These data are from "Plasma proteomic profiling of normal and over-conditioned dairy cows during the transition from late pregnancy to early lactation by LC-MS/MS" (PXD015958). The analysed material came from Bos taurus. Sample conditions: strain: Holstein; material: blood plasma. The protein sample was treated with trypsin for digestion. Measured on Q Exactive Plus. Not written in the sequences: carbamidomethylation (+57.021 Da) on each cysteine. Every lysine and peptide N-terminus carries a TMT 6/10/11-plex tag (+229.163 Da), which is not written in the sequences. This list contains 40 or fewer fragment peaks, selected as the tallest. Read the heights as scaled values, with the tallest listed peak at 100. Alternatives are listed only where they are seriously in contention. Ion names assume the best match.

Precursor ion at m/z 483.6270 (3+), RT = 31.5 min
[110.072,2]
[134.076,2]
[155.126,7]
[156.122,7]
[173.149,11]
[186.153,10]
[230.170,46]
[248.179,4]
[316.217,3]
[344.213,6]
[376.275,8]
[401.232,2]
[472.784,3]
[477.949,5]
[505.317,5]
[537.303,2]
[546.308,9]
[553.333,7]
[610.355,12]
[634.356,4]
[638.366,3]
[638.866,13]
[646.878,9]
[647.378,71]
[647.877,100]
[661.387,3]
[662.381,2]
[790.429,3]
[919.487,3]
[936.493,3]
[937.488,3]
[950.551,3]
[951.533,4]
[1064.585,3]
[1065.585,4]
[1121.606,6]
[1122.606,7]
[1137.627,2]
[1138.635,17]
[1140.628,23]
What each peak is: 376.275 -> y1 | 505.317 -> y2 | 634.356 -> y3 | 553.333 -> y6^2 | 344.213 -> b1 | 401.232 -> b2 | 472.784 -> b5^2 | 537.303 -> b6^2 | 316.217 -> a1 | 477.949 -> precursor-NH3^3 | 230.170 -> cleaved tag
Proposed sequence: NGGKEEK, 90%
Elemental formula: C54[13C]12H112N13[15N]3O19; Calculated monoisotopic mass: 1447.8603 Da; Precursor mass error: -0.8 ppm; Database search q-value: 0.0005; Measured neutral mass: 1447.859 Da; Residues whose order the peaks leave open: G3-K4